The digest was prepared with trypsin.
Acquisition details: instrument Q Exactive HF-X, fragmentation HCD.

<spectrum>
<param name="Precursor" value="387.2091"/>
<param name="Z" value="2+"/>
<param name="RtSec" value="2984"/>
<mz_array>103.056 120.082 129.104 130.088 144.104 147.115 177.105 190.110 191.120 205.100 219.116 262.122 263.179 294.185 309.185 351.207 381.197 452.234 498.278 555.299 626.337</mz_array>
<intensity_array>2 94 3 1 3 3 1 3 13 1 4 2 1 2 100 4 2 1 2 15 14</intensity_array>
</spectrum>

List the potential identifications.
FAGFGFK
Match probability: 99%
Next best: none

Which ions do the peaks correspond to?
m/z 120.082: imm. F
m/z 555.299: y5
m/z 626.337: y6
m/z 191.120: a2
m/z 219.116: b2
m/z 351.207: y3
m/z 147.115: y1
m/z 129.104: y1-H2O
m/z 262.122: int(GFG)
m/z 294.185: y2
m/z 498.278: y4
m/z 130.088: y1-NH3
m/z 177.105: int(GF-CO)
m/z 205.100: int(GF)

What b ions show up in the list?
b2.

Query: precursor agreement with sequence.
Taking 387.2027 as the calculated m/z, the error equals +16.6 ppm.